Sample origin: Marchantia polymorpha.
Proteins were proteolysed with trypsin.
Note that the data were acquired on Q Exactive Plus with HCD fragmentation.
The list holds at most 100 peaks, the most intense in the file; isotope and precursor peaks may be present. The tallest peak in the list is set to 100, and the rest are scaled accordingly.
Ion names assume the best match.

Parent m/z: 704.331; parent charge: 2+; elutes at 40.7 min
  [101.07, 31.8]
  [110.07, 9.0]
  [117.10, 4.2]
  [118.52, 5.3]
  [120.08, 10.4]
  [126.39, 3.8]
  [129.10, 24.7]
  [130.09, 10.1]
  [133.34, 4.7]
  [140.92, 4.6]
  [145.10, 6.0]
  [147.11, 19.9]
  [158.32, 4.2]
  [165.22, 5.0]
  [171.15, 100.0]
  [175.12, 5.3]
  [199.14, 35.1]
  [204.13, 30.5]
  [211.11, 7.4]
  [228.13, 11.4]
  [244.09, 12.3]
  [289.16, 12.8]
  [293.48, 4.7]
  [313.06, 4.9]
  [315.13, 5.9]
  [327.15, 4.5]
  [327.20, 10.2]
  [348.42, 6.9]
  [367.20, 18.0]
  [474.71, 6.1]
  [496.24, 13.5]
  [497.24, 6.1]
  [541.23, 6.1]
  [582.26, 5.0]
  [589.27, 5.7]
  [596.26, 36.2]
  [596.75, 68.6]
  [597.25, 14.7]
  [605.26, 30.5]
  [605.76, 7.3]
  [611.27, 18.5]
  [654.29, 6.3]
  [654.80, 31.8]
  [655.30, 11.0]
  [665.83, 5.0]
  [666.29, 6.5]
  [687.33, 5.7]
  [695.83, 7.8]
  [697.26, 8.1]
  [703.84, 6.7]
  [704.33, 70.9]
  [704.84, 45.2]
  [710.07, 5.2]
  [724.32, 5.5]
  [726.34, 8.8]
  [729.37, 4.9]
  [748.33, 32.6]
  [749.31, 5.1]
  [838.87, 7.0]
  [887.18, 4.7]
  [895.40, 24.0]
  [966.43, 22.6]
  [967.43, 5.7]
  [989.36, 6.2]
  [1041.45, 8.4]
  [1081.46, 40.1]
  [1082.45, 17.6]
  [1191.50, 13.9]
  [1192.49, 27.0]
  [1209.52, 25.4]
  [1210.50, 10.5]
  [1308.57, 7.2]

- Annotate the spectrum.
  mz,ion
147.11,y1
204.13,y2
367.20,y3
496.24,y4
611.27,y5
748.33,y6
895.40,y7
966.43,y8
1081.46,y9
541.23,y9++
1209.52,y10
605.26,y10++
1308.57,y11
654.80,y11++
199.14,b2
327.20,b3
129.10,y1-H2O
130.09,y1-NH3
474.71,y8-H2O++
1191.50,y10-H2O
1192.49,y10-NH3
596.26,y10-H2O++
596.75,y10-NH3++
171.15,a2
704.33,prec++
228.13,internal VQ
244.09,internal QD
315.13,internal QDA
101.07,immonium Q
110.07,immonium H
120.08,immonium F
497.24,y4 isotope
597.25,y10-NH3++ isotope
605.76,y10++ isotope
655.30,y11++ isotope
967.43,y8 isotope

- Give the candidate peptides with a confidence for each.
  VVQDAFHDEYGK
Certainty: confident, 99%
Close rivals: n/a

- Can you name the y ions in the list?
  y1, y2, y3, y4, y5, y6, y7, y8, y9, y10 and y11.